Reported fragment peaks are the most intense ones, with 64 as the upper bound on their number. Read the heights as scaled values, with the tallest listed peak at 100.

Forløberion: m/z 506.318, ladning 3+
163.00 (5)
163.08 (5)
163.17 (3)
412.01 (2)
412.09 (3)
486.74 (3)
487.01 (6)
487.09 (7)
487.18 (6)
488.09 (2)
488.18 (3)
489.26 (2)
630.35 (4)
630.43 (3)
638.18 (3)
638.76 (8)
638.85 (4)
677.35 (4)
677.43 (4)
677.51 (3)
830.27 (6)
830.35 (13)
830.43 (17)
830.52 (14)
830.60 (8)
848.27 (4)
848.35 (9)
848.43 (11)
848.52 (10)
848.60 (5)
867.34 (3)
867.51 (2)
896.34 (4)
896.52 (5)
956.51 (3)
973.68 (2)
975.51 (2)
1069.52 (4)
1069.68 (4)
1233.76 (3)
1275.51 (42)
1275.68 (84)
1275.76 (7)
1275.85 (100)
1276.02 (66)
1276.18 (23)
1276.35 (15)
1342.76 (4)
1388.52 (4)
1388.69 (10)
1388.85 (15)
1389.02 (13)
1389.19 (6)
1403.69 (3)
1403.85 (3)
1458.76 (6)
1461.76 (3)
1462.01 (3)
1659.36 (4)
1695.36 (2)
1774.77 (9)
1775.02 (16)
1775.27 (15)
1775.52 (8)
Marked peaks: 638.76: y11^2+, 677.35: y6, 1275.85: y11, 1342.76: b12, 1388.85: y12
Likeliest peptide: KIPFQLIGGIKFR
Confidence in the match: very likely
PTMs: none; Elemental formula: C74H121N19O15; Monoisotopic mass: 1515.9290 Da; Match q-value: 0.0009; Protein: DNA 3'-5' helicase (TS59_0844, A0AAE2EID3); Neutral mass: 1515.932 Da

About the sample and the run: The study's record names Mycoplasmoides genitalium G37 and Mycoplasma mycoides subsp. capri str. GM12. The study tests whether the surface protein hexosylation system, which uses hexoses cleaved from exogenous oligosaccharides, is conserved in minimal-genome mycoplasmas, including the synthetic minimal bacterium JCVI-Syn3A. Membrane-enriched proteins were digested and analysed by LC-MS/MS to find hexosylated peptides and sites. Sample conditions: strain: JCVI-Syn3A; material: membrane-enriched cell fraction; genotype: synthetic minimal genome; medium: SP4 medium with 3 mg/mL maltose; time: stationary phase; extract: trypsin/Lys-C digest, C18 cleanup. The protease here was trypsin. Mass spectrometer used: LTQ Orbitrap Velos Pro. Fragments were measured at unit resolution, so match them within 0.5 m/z.